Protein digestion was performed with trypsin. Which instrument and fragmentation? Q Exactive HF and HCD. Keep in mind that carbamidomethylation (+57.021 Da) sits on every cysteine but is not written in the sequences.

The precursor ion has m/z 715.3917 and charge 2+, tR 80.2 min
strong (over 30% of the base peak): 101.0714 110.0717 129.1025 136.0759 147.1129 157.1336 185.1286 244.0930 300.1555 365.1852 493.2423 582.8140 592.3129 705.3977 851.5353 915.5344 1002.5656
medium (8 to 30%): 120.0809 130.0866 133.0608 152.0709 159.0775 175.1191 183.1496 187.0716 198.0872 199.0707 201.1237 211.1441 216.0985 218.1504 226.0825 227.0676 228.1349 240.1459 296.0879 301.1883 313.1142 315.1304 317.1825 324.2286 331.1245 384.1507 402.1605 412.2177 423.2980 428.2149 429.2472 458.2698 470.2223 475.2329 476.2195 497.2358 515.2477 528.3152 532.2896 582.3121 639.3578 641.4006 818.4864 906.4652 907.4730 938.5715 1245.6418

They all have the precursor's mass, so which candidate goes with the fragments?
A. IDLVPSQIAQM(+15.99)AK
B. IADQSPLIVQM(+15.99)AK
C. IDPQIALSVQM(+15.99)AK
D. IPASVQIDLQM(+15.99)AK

Option B.

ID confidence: confident
Annotation: 101.0714: immonium Q, 129.1025: y(1)-H2O, 130.0866: y(1)-NH3, 147.1129: y(1), 157.1336: a(2), 185.1286: b(2), 201.1237: y(2)-NH3, 218.1504: y(2), 300.1555: b(3), 301.1883: y(3)-CH4SO, 313.1142: internal DQS-H2O, 315.1304: internal ADQ, 324.2286: internal PLI, 331.1245: internal DQS, 365.1852: y(3), 402.1605: internal ADQS, 423.2980: internal PLIV, 428.2149: b(4), 429.2472: y(4)-CH4SO, 458.2698: y(8)++, 475.2329: y(4)-H2O, 476.2195: y(4)-NH3, 493.2423: y(4), 497.2358: b(5)-H2O, 515.2477: b(5), 528.3152: y(5)-CH4SO, 592.3129: y(5), 641.4006: y(6)-CH4SO, 705.3977: y(6), 818.4864: y(7), 851.5353: y(8)-CH4SO, 915.5344: y(8), 938.5715: y(9)-CH4SO, 1002.5656: y(9), 1245.6418: y(11)